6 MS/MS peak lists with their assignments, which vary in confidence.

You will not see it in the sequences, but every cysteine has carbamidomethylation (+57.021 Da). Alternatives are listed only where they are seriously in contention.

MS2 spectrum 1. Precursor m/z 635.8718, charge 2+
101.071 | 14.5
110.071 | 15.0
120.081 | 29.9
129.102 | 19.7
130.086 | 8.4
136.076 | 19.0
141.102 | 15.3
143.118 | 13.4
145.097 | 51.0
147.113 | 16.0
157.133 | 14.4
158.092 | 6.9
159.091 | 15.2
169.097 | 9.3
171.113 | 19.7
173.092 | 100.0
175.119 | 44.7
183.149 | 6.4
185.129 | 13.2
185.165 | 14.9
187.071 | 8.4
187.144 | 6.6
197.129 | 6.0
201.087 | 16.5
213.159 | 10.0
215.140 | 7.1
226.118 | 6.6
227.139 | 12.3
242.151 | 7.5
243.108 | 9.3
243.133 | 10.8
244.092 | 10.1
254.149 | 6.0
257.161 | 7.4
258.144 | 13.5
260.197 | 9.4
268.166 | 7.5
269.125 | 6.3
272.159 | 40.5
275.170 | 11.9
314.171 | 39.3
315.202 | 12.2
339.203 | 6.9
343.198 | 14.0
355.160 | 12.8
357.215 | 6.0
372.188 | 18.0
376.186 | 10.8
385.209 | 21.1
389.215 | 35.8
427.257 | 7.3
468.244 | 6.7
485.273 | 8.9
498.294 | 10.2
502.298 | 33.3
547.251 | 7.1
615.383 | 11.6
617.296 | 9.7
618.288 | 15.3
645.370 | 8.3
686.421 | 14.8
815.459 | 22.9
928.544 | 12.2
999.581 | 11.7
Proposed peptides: no peptide assigned

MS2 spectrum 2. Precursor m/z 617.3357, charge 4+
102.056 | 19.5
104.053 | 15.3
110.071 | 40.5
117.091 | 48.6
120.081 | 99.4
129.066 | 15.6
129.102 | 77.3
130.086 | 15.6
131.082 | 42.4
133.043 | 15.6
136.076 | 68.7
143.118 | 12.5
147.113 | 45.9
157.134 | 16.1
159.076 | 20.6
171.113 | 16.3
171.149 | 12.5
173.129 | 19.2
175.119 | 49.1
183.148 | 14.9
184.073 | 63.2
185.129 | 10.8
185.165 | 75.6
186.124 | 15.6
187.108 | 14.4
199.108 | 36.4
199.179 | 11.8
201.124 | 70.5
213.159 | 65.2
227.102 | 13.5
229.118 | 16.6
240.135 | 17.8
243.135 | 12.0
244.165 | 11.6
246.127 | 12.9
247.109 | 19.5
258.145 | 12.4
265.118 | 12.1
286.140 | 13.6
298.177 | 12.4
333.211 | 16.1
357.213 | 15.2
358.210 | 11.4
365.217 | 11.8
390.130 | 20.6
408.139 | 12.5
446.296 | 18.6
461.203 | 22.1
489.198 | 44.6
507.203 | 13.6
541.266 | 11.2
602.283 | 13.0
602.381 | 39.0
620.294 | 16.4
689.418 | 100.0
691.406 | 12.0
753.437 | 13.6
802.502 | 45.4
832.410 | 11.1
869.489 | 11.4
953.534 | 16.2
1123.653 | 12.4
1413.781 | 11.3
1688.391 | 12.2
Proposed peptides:
1) EYDVIVLGTGLTECILSGVLSVK isolated at M+1 (good)
Ion assignments:
102.056 | 19.5 a1
104.053 | 15.3 unknown
110.071 | 40.5 unknown
117.091 | 48.6 unknown
120.081 | 99.4 unknown
129.066 | 15.6 unknown
129.102 | 77.3 y1-H2O
130.086 | 15.6 y1-NH3
131.082 | 42.4 unknown
133.043 | 15.6 imm. C(cam)
136.076 | 68.7 imm. Y
143.118 | 12.5 unknown
147.113 | 45.9 y1
157.134 | 16.1 unknown
159.076 | 20.6 unknown
171.113 | 16.3 unknown
171.149 | 12.5 unknown
173.129 | 19.2 unknown
175.119 | 49.1 unknown
183.148 | 14.9 unknown
184.073 | 63.2 unknown
185.129 | 10.8 unknown
185.165 | 75.6 unknown
186.124 | 15.6 unknown
187.108 | 14.4 unknown
199.108 | 36.4 unknown
199.179 | 11.8 unknown
201.124 | 70.5 unknown
213.159 | 65.2 unknown
227.102 | 13.5 unknown
229.118 | 16.6 unknown
240.135 | 17.8 int(LSG-H2O)
243.135 | 12.0 unknown
244.165 | 11.6 unknown
246.127 | 12.9 unknown
247.109 | 19.5 unknown
258.145 | 12.4 int(LSG)
265.118 | 12.1 a2
286.140 | 13.6 unknown
298.177 | 12.4 unknown
333.211 | 16.1 y3
357.213 | 15.2 int(LSGV)
358.210 | 11.4 unknown
365.217 | 11.8 unknown
390.130 | 20.6 b3-H2O
408.139 | 12.5 b3
446.296 | 18.6 y4
461.203 | 22.1 unknown
489.198 | 44.6 b4-H2O
507.203 | 13.6 b4
541.266 | 11.2 unknown
602.283 | 13.0 b5-H2O
602.381 | 39.0 y6
620.294 | 16.4 b5
689.418 | 100.0 y7
691.406 | 12.0 unknown
753.437 | 13.6 unknown
802.502 | 45.4 y8
832.410 | 11.1 unknown
869.489 | 11.4 unknown
953.534 | 16.2 unknown
1123.653 | 12.4 unknown
1413.781 | 11.3 unknown
1688.391 | 12.2 unknown

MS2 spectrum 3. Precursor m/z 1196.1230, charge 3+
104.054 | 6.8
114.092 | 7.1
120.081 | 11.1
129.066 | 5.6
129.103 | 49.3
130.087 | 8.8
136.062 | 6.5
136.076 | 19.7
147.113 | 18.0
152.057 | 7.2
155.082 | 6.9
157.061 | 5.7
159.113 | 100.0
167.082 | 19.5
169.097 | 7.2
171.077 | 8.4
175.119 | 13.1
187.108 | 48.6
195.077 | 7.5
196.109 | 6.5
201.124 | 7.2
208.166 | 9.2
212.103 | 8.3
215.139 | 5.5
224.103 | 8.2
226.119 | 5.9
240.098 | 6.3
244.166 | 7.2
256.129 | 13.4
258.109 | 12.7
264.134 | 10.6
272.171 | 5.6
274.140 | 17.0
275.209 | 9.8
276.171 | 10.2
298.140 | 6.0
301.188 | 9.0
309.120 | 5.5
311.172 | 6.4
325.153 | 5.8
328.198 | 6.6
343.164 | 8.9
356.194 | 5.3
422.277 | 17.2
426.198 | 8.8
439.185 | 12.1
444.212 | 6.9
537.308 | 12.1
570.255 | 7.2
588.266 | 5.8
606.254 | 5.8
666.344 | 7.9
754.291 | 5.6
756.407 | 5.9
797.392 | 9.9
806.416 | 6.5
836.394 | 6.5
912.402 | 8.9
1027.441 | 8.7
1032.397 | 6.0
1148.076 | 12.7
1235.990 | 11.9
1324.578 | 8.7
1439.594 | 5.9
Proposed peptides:
1) SVSSTSGMLS(ph)PPEDEGEYDDLS(ph)DDDMEDFKK isolated at M+1 (fair)
2) SVSSTS(ph)GMLSPPEDEGEYDDLS(ph)DDDMEDFKK isolated at M+1 (speculative)
The site of the modification is ambiguous.
Ion assignments (top candidate):
104.054 | 6.8 imm. M
114.092 | 7.1 unknown
120.081 | 11.1 imm. F
129.066 | 5.6 unknown
129.103 | 49.3 y1-H2O
130.087 | 8.8 y1-NH3
136.062 | 6.5 unknown
136.076 | 19.7 imm. Y
147.113 | 18.0 y1
152.057 | 7.2 unknown
155.082 | 6.9 unknown
157.061 | 5.7 unknown
159.113 | 100.0 a2
167.082 | 19.5 unknown
169.097 | 7.2 b2-H2O
171.077 | 8.4 unknown
175.119 | 13.1 unknown
187.108 | 48.6 b2
195.077 | 7.5 unknown
196.109 | 6.5 unknown
201.124 | 7.2 unknown
208.166 | 9.2 unknown
212.103 | 8.3 unknown
215.139 | 5.5 unknown
224.103 | 8.2 unknown
226.119 | 5.9 unknown
240.098 | 6.3 unknown
244.166 | 7.2 unknown
256.129 | 13.4 b3-H2O
258.109 | 12.7 unknown
264.134 | 10.6 unknown
272.171 | 5.6 unknown
274.140 | 17.0 b3
275.209 | 9.8 y2
276.171 | 10.2 int(FK)
298.140 | 6.0 unknown
301.188 | 9.0 unknown
309.120 | 5.5 unknown
311.172 | 6.4 unknown
325.153 | 5.8 unknown
328.198 | 6.6 unknown
343.164 | 8.9 b4-H2O
356.194 | 5.3 unknown
422.277 | 17.2 y3
426.198 | 8.8 unknown
439.185 | 12.1 int(PPED)
444.212 | 6.9 b5-H2O
537.308 | 12.1 y4
570.255 | 7.2 unknown
588.266 | 5.8 b7-H2O
606.254 | 5.8 y10-H3PO4^2
666.344 | 7.9 y5
754.291 | 5.6 unknown
756.407 | 5.9 unknown
797.392 | 9.9 y6
806.416 | 6.5 unknown
836.394 | 6.5 unknown
912.402 | 8.9 unknown
1027.441 | 8.7 y8
1032.397 | 6.0 unknown
1148.076 | 12.7 unknown
1235.990 | 11.9 y21-H3PO4^2
1324.578 | 8.7 y11-H3PO4
1439.594 | 5.9 y12-H3PO4

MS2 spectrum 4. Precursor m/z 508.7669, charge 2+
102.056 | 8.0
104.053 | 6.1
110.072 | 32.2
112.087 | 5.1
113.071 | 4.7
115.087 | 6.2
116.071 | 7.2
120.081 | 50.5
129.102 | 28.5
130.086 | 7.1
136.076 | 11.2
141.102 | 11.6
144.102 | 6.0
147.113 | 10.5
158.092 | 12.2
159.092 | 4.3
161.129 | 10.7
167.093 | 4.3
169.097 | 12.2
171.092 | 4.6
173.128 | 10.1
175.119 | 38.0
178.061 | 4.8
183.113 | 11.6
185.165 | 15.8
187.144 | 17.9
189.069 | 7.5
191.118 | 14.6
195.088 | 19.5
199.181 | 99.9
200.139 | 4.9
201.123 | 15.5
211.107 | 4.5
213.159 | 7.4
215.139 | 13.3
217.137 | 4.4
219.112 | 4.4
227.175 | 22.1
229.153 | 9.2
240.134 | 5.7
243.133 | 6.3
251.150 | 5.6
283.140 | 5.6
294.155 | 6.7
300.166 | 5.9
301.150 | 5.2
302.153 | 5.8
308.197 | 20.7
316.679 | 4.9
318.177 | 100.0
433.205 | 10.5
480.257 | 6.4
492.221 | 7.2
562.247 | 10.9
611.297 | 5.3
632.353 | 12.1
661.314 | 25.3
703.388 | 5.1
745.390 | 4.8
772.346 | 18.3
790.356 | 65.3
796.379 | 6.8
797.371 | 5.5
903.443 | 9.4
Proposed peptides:
1) LIEVEDE(me)R (good)
Ion assignments:
102.056 | 8.0 imm. E
104.053 | 6.1 unknown
110.072 | 32.2 unknown
112.087 | 5.1 imm. R-NH3
113.071 | 4.7 unknown
115.087 | 6.2 unknown
116.071 | 7.2 unknown
120.081 | 50.5 unknown
129.102 | 28.5 unknown
130.086 | 7.1 unknown
136.076 | 11.2 unknown
141.102 | 11.6 unknown
144.102 | 6.0 unknown
147.113 | 10.5 unknown
158.092 | 12.2 y1-NH3
159.092 | 4.3 unknown
161.129 | 10.7 unknown
167.093 | 4.3 unknown
169.097 | 12.2 unknown
171.092 | 4.6 unknown
173.128 | 10.1 unknown
175.119 | 38.0 y1
178.061 | 4.8 unknown
183.113 | 11.6 unknown
185.165 | 15.8 unknown
187.144 | 17.9 unknown
189.069 | 7.5 unknown
191.118 | 14.6 unknown
195.088 | 19.5 unknown
199.181 | 99.9 a2
200.139 | 4.9 unknown
201.123 | 15.5 unknown
211.107 | 4.5 unknown
213.159 | 7.4 unknown
215.139 | 13.3 int(IE-CO)
217.137 | 4.4 unknown
219.112 | 4.4 unknown
227.175 | 22.1 b2
229.153 | 9.2 unknown
240.134 | 5.7 unknown
243.133 | 6.3 int(IE)
251.150 | 5.6 unknown
283.140 | 5.6 unknown
294.155 | 6.7 unknown
300.166 | 5.9 y2-H2O
301.150 | 5.2 y2-NH3
302.153 | 5.8 unknown
308.197 | 20.7 unknown
316.679 | 4.9 unknown
318.177 | 100.0 y2
433.205 | 10.5 y3
480.257 | 6.4 unknown
492.221 | 7.2 unknown
562.247 | 10.9 y4
611.297 | 5.3 unknown
632.353 | 12.1 unknown
661.314 | 25.3 y5
703.388 | 5.1 unknown
745.390 | 4.8 unknown
772.346 | 18.3 y6-H2O
790.356 | 65.3 y6
796.379 | 6.8 unknown
797.371 | 5.5 unknown
903.443 | 9.4 y7

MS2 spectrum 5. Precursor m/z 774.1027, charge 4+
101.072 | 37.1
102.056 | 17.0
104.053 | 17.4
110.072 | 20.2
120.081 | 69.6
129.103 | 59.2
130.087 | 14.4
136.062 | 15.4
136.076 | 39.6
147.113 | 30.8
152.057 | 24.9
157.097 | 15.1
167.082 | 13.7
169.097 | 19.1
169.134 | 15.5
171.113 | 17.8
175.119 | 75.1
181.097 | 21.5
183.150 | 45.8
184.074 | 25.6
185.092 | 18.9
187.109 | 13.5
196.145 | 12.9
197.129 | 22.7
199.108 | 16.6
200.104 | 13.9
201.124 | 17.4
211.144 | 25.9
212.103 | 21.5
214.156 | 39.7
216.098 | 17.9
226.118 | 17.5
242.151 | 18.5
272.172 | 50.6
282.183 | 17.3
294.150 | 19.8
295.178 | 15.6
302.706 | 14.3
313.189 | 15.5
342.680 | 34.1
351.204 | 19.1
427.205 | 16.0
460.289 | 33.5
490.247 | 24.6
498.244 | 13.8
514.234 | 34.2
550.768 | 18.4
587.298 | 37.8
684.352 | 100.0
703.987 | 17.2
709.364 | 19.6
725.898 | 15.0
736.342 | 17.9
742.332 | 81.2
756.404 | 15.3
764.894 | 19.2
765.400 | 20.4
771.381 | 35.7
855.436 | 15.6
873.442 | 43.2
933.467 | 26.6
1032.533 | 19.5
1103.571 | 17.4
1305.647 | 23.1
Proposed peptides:
1) KKSISDLSEDSYAQS(ph)ATTNNTSPPPSMR isolated at M+1 (speculative)
2) KKSISDLSEDS(ph)YAQSATTNNTSPPPSMR isolated at M+1 (speculative)
3) KKSISDLSEDSY(ph)AQSATTNNTSPPPSMR isolated at M+1 (speculative)
4) KKSISDLSEDSYAQSAT(ph)TNNTSPPPSMR isolated at M+1 (speculative)
The site of the modification is ambiguous.
Ion assignments (top candidate):
101.072 | 37.1 imm. Q
102.056 | 17.0 imm. E
104.053 | 17.4 imm. M
110.072 | 20.2 unknown
120.081 | 69.6 unknown
129.103 | 59.2 b2^2
130.087 | 14.4 unknown
136.062 | 15.4 unknown
136.076 | 39.6 imm. Y
147.113 | 30.8 unknown
152.057 | 24.9 unknown
157.097 | 15.1 unknown
167.082 | 13.7 unknown
169.097 | 19.1 unknown
169.134 | 15.5 unknown
171.113 | 17.8 unknown
175.119 | 75.1 y1
181.097 | 21.5 unknown
183.150 | 45.8 unknown
184.074 | 25.6 unknown
185.092 | 18.9 unknown
187.109 | 13.5 unknown
196.145 | 12.9 unknown
197.129 | 22.7 unknown
199.108 | 16.6 unknown
200.104 | 13.9 unknown
201.124 | 17.4 unknown
211.144 | 25.9 unknown
212.103 | 21.5 unknown
214.156 | 39.7 unknown
216.098 | 17.9 unknown
226.118 | 17.5 unknown
242.151 | 18.5 unknown
272.172 | 50.6 unknown
282.183 | 17.3 unknown
294.150 | 19.8 y5^2
295.178 | 15.6 unknown
302.706 | 14.3 unknown
313.189 | 15.5 unknown
342.680 | 34.1 y6^2
351.204 | 19.1 unknown
427.205 | 16.0 unknown
460.289 | 33.5 unknown
490.247 | 24.6 y4
498.244 | 13.8 unknown
514.234 | 34.2 unknown
550.768 | 18.4 y10^2
587.298 | 37.8 y5
684.352 | 100.0 y6
703.987 | 17.2 unknown
709.364 | 19.6 unknown
725.898 | 15.0 unknown
736.342 | 17.9 unknown
742.332 | 81.2 unknown
756.404 | 15.3 unknown
764.894 | 19.2 unknown
765.400 | 20.4 unknown
771.381 | 35.7 y7
855.436 | 15.6 unknown
873.442 | 43.2 unknown
933.467 | 26.6 unknown
1032.533 | 19.5 unknown
1103.571 | 17.4 b10
1305.647 | 23.1 unknown

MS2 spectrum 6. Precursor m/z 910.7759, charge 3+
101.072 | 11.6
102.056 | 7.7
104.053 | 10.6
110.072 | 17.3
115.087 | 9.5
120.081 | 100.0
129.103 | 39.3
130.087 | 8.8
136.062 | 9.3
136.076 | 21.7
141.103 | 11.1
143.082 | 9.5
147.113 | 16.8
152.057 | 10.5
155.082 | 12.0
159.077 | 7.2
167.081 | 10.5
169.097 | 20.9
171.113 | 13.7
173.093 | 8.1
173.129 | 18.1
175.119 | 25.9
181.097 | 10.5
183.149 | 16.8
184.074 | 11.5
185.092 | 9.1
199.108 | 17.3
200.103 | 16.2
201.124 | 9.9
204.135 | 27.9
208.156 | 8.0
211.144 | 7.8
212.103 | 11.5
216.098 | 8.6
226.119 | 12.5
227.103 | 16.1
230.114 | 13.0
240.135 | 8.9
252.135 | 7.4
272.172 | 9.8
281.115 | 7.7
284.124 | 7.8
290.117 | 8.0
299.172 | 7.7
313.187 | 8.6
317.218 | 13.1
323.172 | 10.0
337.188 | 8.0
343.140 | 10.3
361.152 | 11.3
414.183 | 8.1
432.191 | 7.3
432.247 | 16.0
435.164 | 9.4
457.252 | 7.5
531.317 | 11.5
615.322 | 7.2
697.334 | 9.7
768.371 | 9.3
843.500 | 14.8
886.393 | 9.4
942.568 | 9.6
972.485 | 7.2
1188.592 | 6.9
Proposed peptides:
1) AASMAPSVAPTFS(ph)TTDTAVAQIVDIGK isolated at M+1 (speculative)
2) AASMAPSVAPTFSTT(ph)DTAVAQIVDIGK isolated at M+1 (speculative)
3) AASMAPSVAPTFST(ph)TDTAVAQIVDIGK isolated at M+1 (speculative)
4) AASMAPS(ph)VAPTFSTTDTAVAQIVDIGK isolated at M+1 (speculative)
The site of the modification is ambiguous.
Ion assignments (top candidate):
101.072 | 11.6 imm. Q
102.056 | 7.7 unknown
104.053 | 10.6 imm. M
110.072 | 17.3 unknown
115.087 | 9.5 a2
120.081 | 100.0 imm. F
129.103 | 39.3 y1-H2O
130.087 | 8.8 y1-NH3
136.062 | 9.3 unknown
136.076 | 21.7 unknown
141.103 | 11.1 unknown
143.082 | 9.5 b2
147.113 | 16.8 y1
152.057 | 10.5 unknown
155.082 | 12.0 unknown
159.077 | 7.2 unknown
167.081 | 10.5 unknown
169.097 | 20.9 unknown
171.113 | 13.7 unknown
173.093 | 8.1 unknown
173.129 | 18.1 unknown
175.119 | 25.9 unknown
181.097 | 10.5 unknown
183.149 | 16.8 unknown
184.074 | 11.5 unknown
185.092 | 9.1 unknown
199.108 | 17.3 unknown
200.103 | 16.2 unknown
201.124 | 9.9 unknown
204.135 | 27.9 y2
208.156 | 8.0 unknown
211.144 | 7.8 unknown
212.103 | 11.5 b3-H2O
216.098 | 8.6 unknown
226.119 | 12.5 unknown
227.103 | 16.1 unknown
230.114 | 13.0 b3
240.135 | 8.9 unknown
252.135 | 7.4 unknown
272.172 | 9.8 unknown
281.115 | 7.7 unknown
284.124 | 7.8 unknown
290.117 | 8.0 int(ASM)
299.172 | 7.7 int(VAQ)
313.187 | 8.6 int(AQI)
317.218 | 13.1 y3
323.172 | 10.0 unknown
337.188 | 8.0 unknown
343.140 | 10.3 b4-H2O
361.152 | 11.3 b4
414.183 | 8.1 b5-H2O
432.191 | 7.3 b5
432.247 | 16.0 y4
435.164 | 9.4 unknown
457.252 | 7.5 unknown
531.317 | 11.5 y5
615.322 | 7.2 unknown
697.334 | 9.7 b8-H2O
768.371 | 9.3 b9-H2O
843.500 | 14.8 y8
886.393 | 9.4 unknown
942.568 | 9.6 y9
972.485 | 7.2 y18^2
1188.592 | 6.9 unknown

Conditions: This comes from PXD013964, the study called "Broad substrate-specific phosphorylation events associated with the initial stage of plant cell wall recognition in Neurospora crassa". Organism of origin: Neurospora crassa. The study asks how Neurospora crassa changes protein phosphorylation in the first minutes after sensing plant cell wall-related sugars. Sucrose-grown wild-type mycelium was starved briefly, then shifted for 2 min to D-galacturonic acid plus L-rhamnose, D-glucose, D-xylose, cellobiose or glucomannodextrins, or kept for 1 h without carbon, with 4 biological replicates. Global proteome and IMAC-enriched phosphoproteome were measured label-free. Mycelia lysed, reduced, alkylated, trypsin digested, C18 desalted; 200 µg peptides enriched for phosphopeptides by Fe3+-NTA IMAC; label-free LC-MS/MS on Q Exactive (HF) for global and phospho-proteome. Protease for the digest: trypsin.